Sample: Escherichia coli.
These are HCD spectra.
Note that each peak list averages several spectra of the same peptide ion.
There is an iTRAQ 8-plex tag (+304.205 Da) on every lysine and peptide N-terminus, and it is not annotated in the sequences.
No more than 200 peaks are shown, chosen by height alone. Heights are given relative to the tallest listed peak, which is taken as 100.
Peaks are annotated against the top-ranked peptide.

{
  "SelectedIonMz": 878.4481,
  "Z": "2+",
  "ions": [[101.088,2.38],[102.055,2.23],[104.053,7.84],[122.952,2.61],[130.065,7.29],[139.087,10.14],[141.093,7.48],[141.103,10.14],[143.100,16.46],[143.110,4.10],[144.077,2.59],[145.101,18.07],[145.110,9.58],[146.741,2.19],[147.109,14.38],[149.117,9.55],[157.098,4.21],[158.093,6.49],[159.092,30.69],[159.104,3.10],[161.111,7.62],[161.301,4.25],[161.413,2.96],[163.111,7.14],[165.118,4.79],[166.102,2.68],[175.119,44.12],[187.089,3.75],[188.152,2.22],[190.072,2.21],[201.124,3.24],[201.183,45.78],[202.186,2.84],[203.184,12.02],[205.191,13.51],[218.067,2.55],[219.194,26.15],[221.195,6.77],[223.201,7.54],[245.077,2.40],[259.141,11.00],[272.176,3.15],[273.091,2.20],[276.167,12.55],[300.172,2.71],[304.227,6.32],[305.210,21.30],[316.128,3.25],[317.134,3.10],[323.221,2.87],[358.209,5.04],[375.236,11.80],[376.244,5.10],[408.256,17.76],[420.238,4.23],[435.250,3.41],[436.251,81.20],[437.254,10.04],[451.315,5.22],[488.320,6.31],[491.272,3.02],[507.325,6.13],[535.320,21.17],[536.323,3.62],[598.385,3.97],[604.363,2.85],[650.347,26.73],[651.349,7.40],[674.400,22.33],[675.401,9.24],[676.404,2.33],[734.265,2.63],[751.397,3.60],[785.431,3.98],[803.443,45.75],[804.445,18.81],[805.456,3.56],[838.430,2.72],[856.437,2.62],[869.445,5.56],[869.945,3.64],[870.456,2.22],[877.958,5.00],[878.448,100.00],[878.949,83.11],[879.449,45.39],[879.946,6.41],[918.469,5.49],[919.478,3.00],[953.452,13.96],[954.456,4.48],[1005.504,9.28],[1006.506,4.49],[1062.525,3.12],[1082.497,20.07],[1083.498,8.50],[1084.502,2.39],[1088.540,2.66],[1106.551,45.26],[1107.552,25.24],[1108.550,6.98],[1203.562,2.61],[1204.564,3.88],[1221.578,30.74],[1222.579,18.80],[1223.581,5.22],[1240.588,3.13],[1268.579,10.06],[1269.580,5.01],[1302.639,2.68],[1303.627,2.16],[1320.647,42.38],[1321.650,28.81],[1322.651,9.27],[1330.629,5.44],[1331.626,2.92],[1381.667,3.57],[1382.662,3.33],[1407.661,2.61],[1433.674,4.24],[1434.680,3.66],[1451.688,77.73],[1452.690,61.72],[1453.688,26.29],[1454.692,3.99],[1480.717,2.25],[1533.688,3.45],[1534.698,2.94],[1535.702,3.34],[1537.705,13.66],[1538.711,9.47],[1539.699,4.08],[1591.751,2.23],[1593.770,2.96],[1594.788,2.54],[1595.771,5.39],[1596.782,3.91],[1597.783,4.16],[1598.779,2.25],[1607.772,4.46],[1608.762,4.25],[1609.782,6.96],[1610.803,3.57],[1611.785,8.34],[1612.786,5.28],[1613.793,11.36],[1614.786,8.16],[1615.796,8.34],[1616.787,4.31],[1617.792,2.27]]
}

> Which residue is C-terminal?
Arginine (R).

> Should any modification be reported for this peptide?
Nope.

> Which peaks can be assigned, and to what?
175.119,y(1)
276.167,y(2)
375.236,y(3)
488.320,y(4)
674.400,y(5)
803.443,y(6)
918.469,y(7)
1005.504,y(8)
1106.551,y(9)
1221.578,y(10)
1320.647,y(11)
436.251,b(1)
535.320,b(2)
650.347,b(3)
751.397,b(4)
838.430,b(5)
953.452,b(6)
1082.497,b(7)
1268.579,b(8)
1381.667,b(9)
158.093,y(1)-NH3
259.141,y(2)-NH3
358.209,y(3)-NH3
785.431,y(6)-H2O
1088.540,y(9)-H2O
1203.562,y(10)-H2O
1302.639,y(11)-H2O
408.256,a(1)
507.325,a(2)
1240.588,a(8)
869.445,parent-H2O²⁺
878.448,parent²⁺
201.124,internal-VT
245.077,internal-DE
272.176,internal-WI-CO
300.172,internal-WI
316.128,internal-EW
102.055,E immonium
104.053,M immonium
159.092,W immonium
305.210,tag ion
376.244,y(3)+i
437.254,b(1)+i
536.323,b(2)+i
651.349,b(3)+i
675.401,y(5)+i
676.404,y(5)+2i
804.445,y(6)+i
805.456,y(6)+2i
869.945,parent-H2O²⁺+i
870.456,parent-H2O²⁺+2i
878.949,parent²⁺+i
879.449,parent²⁺+2i
879.946,parent²⁺+3i
919.478,y(7)+i
954.456,b(6)+i
1006.506,y(8)+i
1083.498,b(7)+i
1084.502,b(7)+2i
1107.552,y(9)+i
1108.550,y(9)+2i
1204.564,y(10)-H2O+i
1222.579,y(10)+i
1223.581,y(10)+2i
1269.580,b(8)+i
1303.627,y(11)-H2O+i
1321.650,y(11)+i
1322.651,y(11)+2i
1382.662,b(9)+i

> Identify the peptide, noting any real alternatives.
MVDTSDEWIVTR (99%)